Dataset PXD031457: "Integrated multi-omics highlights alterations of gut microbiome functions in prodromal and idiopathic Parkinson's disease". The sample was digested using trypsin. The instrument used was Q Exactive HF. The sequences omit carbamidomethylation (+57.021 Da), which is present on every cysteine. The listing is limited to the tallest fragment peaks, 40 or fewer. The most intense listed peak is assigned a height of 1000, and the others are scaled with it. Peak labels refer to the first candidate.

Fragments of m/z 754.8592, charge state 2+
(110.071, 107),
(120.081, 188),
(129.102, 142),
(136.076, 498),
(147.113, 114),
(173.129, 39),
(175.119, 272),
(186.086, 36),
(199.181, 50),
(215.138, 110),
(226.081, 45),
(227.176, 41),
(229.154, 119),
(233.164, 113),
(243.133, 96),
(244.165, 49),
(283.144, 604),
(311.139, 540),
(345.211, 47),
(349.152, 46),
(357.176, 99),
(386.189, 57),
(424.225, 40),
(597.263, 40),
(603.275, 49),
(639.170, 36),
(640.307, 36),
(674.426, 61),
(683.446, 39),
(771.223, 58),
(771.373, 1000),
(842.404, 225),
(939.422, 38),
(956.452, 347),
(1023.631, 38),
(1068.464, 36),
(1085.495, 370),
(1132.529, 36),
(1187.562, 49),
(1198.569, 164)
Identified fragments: imm F at 120.081; imm Y at 136.076; y1 at 175.119; NA internal at 186.086; IE-CO internal at 215.138; IE internal at 243.133; a2 at 283.144; b2 at 311.139; IEN internal at 357.176; y7(2+) at 386.189; b3 at 424.225; PAAQND internal at 597.263; y5 at 603.275; y7 at 771.373; y8 at 842.404; y9-NH3 at 939.422; y9 at 956.452; y10-NH3 at 1068.464; y10 at 1085.495; y11 at 1198.569
Proposed peptide: YFIENAPAAQNDR
Conf.: 99%
Alternative assignments: nothing close
Monoisotopic mass: 1507.7056 Da
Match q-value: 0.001
Precursor neutral mass: 1507.704 Da
Residues the ladder does not order: Y1-F2, P7-A8, A9-D12